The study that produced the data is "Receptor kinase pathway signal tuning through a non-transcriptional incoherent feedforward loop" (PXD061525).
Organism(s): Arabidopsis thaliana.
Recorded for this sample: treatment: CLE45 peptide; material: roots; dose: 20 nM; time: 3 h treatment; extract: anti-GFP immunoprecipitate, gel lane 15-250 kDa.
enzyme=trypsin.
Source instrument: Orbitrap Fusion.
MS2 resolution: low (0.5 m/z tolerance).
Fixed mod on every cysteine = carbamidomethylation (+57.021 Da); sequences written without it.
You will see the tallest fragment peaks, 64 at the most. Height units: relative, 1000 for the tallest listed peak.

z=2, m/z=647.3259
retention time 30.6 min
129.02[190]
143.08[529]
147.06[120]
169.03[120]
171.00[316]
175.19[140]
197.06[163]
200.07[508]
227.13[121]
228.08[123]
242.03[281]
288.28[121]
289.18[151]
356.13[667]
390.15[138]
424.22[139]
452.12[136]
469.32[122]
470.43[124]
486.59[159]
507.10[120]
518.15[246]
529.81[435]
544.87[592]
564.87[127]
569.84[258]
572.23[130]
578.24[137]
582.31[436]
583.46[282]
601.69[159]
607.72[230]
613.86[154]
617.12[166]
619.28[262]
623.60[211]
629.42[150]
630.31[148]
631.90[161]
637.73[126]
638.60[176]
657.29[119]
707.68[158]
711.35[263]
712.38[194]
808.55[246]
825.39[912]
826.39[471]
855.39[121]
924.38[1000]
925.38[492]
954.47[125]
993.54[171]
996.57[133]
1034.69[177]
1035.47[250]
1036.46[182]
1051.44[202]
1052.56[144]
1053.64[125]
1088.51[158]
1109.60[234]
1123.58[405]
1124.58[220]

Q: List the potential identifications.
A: GIAQVNEGNYTK - 99%

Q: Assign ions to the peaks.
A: y1 = 147.06, y5 = 582.31, y6 = 711.35, y6 2+ = 356.13, y7 = 825.39, y8 = 924.38, y10 = 1123.58, b2 = 171.00, b3 = 242.03, b5 = 469.32, y1-H2O = 129.02, y9-NH3 = 1035.47, b5-NH3 = 452.12, a2 = 143.08, p-H2O 2+ = 638.60, y7 13C = 826.39, y8 13C = 925.38, y9-NH3 13C = 1036.46, y10 13C = 1124.58

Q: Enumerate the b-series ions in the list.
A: b2, b3 and b5.